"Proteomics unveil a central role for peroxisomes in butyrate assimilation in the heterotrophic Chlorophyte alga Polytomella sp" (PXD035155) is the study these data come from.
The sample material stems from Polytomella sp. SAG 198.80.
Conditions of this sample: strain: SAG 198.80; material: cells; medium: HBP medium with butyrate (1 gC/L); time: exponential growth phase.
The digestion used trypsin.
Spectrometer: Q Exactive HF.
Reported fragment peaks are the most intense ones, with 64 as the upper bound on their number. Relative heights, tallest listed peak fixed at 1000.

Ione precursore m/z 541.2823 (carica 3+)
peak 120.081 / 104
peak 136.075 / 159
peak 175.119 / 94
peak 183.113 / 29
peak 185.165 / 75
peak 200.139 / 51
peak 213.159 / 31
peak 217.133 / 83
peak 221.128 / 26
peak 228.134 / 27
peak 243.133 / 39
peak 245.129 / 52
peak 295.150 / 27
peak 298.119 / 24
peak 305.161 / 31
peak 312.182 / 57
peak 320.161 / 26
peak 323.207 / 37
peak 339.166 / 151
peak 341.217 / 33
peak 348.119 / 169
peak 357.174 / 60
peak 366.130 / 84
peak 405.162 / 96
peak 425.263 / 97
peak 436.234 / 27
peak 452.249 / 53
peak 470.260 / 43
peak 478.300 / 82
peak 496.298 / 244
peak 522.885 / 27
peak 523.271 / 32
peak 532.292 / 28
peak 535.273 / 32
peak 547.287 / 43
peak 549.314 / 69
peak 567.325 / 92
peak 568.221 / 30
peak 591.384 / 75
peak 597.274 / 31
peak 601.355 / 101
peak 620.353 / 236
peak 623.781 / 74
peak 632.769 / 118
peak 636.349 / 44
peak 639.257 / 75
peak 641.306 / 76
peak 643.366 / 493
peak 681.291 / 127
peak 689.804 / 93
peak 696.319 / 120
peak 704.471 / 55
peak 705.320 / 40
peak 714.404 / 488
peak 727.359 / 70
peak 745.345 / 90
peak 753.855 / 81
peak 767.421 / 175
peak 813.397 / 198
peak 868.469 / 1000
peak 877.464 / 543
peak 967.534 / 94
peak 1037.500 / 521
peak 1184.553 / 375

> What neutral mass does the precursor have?
1620.825 Da, from (m/z − 1.00728) × 3.

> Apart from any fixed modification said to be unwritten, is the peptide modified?
Yes. Modification list: carbamidomethylation on C6.

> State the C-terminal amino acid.
Arginine, written R.

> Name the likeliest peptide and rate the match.
QVLPFC(+57.02)YAFAIHR (confidence 99%)

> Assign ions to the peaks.
imm. F (120.081); imm. Y (136.075); y1 (175.119); int VL-CO (185.165); a2 (200.139); int VL (213.159); int PF-CO (217.133); b2 (228.134); int PF (245.129); y2-NH3 (295.150); y2 (312.182); b3-H2O (323.207); b3 (341.217); int PFC(+57.02) (405.162); y3 (425.263); y4 (496.298); parent-H2O(3+) (535.273); b5-H2O (567.325); int PFC(+57.02)Y (568.221); int PFC(+57.02)YA (639.257); y10(2+) (641.306); y5 (643.366); y6 (714.404); b6-H2O (727.359); y7 (877.464); y8 (1037.500); y9 (1184.553)

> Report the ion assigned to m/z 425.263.
m/z 425.263, ion y3, the last 3 residues (IHR), charge 1+.

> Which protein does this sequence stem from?
HotDog ACOT-type domain-containing protein (PPAR00522_LOCUS14654, A0A7S0V8N1, Polytomella parva), residues 32 to 44.

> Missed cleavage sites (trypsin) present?
None were missed.

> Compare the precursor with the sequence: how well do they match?
Error +1.0 ppm vs. calculated m/z 541.2818.